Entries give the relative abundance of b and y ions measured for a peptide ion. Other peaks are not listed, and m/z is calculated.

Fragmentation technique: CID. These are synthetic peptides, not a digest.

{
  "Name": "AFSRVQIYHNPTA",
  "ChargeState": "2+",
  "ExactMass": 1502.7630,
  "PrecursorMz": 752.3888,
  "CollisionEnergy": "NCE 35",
  "mass": [608.815, 1216.622, 1102.579, 965.520, 802.457, 551.793, 707.865, 702.321, 288.155, 657.341, 402.198, 539.257, 689.373, 716.870, 599.820, 815.405, 462.246, 561.314, 643.336, 943.463, 1042.532],
  "intensity": [1.00, 0.37, 0.30, 0.26, 0.23, 0.17, 0.16, 0.14, 0.09, 0.09, 0.08, 0.08, 0.07, 0.06, 0.03, 0.03, 0.02, 0.02, 0.02, 0.02, 0.01],
  "assignment": ["b10++", "b10", "b9", "b8", "b7", "b9++", "b12++", "y6", "y3", "b11++", "y4", "y5", "b6", "y12++", "y10++", "y7", "b4", "b5", "y11++", "y8", "y9"]
}

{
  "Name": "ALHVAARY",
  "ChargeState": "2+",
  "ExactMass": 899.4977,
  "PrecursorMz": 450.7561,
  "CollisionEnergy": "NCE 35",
  "mass": [358.696, 579.325, 480.257, 322.187, 719.431, 360.219, 421.256, 182.081, 409.219, 716.384, 415.238, 492.293, 338.182],
  "intensity": [1.00, 0.32, 0.30, 0.21, 0.16, 0.12, 0.11, 0.09, 0.06, 0.06, 0.05, 0.03, 0.02],
  "assignment": ["y6++", "y5", "y4", "b3", "b7", "b7++", "b4", "y1", "y3", "y6", "y7++", "b5", "y2"]
}

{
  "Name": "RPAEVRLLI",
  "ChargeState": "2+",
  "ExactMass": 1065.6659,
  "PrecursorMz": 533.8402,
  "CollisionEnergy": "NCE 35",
  "mass": [454.241, 613.440, 910.572, 468.293, 355.209, 455.790, 411.751, 813.519, 307.223, 254.161, 553.309, 742.482, 325.198, 245.186, 227.624, 514.371, 709.410],
  "intensity": [1.00, 0.96, 0.90, 0.53, 0.49, 0.27, 0.19, 0.15, 0.10, 0.09, 0.08, 0.08, 0.07, 0.06, 0.03, 0.02, 0.01],
  "assignment": ["b4", "y5", "y8", "b8++", "b6++", "y8++", "b7++", "y7", "y5++", "b2", "b5", "y6", "b3", "y2", "b4++", "y4", "b6"]
}

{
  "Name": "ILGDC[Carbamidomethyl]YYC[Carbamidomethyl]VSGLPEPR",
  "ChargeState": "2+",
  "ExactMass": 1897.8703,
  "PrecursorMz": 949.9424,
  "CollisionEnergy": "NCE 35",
  "mass": [498.267, 755.405, 1401.618, 1014.504, 668.373, 1177.567, 1144.480, 611.351, 836.858, 854.473, 1288.534, 885.381, 1340.630, 1627.713, 272.172, 893.400, 1231.512, 1500.661, 722.318, 1672.709, 1045.412, 399.224, 401.214, 559.254, 670.819, 750.834, 808.348, 1498.671, 1615.688],
  "intensity": [1.00, 0.66, 0.64, 0.36, 0.33, 0.30, 0.24, 0.16, 0.15, 0.15, 0.14, 0.13, 0.13, 0.13, 0.11, 0.10, 0.09, 0.09, 0.08, 0.07, 0.05, 0.02, 0.02, 0.02, 0.02, 0.02, 0.02, 0.01, 0.01],
  "assignment": ["y4", "y7", "b12", "y9", "y6", "y10", "b9", "y5", "y14++", "y8", "b11", "b7", "y11", "b14", "y2", "y15++", "b10", "y12", "b6", "y14", "b8", "b4", "y3", "b5", "y11++", "y12++", "y13++", "b13", "y13"]
}

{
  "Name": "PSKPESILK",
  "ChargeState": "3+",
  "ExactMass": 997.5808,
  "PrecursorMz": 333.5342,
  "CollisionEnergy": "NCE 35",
  "mass": [451.271, 147.113, 686.408, 370.203, 426.745, 460.313, 407.755, 313.187, 343.708, 260.197, 539.282, 739.398, 185.092, 270.145, 373.281, 157.097, 130.602, 626.314, 295.181, 410.240, 589.356],
  "intensity": [1.00, 0.33, 0.32, 0.28, 0.23, 0.19, 0.17, 0.13, 0.13, 0.08, 0.07, 0.06, 0.05, 0.05, 0.05, 0.04, 0.03, 0.03, 0.02, 0.02, 0.02],
  "assignment": ["y8++", "y1", "y6", "b7++", "b8++", "y4", "y7++", "b3", "y6++", "y2", "b5", "b7", "b2", "b5++", "y3", "b3++", "y2++", "b6", "y5++", "b4", "y5"]
}

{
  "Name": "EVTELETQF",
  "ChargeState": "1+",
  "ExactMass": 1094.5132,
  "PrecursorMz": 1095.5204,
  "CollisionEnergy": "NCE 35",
  "mass": [930.441, 802.383, 701.335, 572.293, 766.362, 637.319, 867.409, 395.193, 524.235, 459.209],
  "intensity": [1.00, 0.34, 0.33, 0.13, 0.12, 0.09, 0.09, 0.06, 0.04, 0.02],
  "assignment": ["b8", "b7", "b6", "b5", "y6", "y5", "y7", "y3", "y4", "b4"]
}

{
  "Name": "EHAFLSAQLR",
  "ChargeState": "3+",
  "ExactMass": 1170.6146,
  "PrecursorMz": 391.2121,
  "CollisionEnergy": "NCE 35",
  "mass": [288.203, 416.262, 487.299, 343.169, 598.298, 244.153, 574.331, 442.717, 208.634, 485.214, 499.259, 685.330, 175.119, 299.653, 344.211, 417.745, 521.793],
  "intensity": [1.00, 1.00, 0.54, 0.38, 0.38, 0.33, 0.33, 0.29, 0.21, 0.17, 0.17, 0.17, 0.12, 0.12, 0.12, 0.08, 0.04],
  "assignment": ["y2", "y3", "y4", "b6++", "b5", "y4++", "y5", "b8++", "y3++", "b4", "b9++", "b6", "y1", "b5++", "y6++", "y7++", "y9++"]
}

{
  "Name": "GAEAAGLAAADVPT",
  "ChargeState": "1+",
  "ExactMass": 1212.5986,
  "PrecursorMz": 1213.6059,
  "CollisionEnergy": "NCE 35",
  "mass": [997.495, 898.427, 783.400, 712.362, 641.325, 1094.548, 570.288],
  "intensity": [1.00, 0.11, 0.05, 0.04, 0.03, 0.02, 0.01],
  "assignment": ["b12", "b11", "b10", "b9", "b8", "b13", "b7"]
}

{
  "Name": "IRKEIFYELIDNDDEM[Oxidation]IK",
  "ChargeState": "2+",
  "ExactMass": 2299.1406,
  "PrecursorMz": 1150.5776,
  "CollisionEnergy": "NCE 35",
  "mass": [1420.783, 880.372, 1764.880, 1077.525, 1305.757, 1649.853, 1079.588, 651.302, 995.399, 1192.672, 536.275, 787.482, 950.546, 1020.983, 1221.567, 882.944, 947.465, 1108.483, 640.414, 951.938, 1094.036, 1350.609, 1534.826, 1893.923],
  "intensity": [1.00, 0.48, 0.43, 0.38, 0.38, 0.38, 0.29, 0.19, 0.19, 0.19, 0.14, 0.14, 0.14, 0.14, 0.14, 0.10, 0.10, 0.10, 0.05, 0.05, 0.05, 0.05, 0.05, 0.05],
  "assignment": ["b11", "y7", "b14", "b17++", "b10", "b13", "b8", "y5", "y8", "b9", "y4", "b6", "b7", "b16++", "y10", "b14++", "b15++", "y9", "b5", "y15++", "y17++", "y11", "b12", "b15"]
}

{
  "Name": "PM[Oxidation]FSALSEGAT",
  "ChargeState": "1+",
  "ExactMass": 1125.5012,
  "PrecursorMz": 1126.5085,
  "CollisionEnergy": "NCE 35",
  "mass": [1007.450, 663.317, 879.392, 392.164, 550.233, 750.349, 479.196, 936.413, 882.420, 577.283, 648.320, 735.352, 464.199],
  "intensity": [1.00, 0.75, 0.58, 0.30, 0.21, 0.21, 0.17, 0.17, 0.11, 0.05, 0.05, 0.04, 0.02],
  "assignment": ["b10", "b6", "b8", "b3", "b5", "b7", "b4", "b9", "y9", "y6", "y7", "y8", "y5"]
}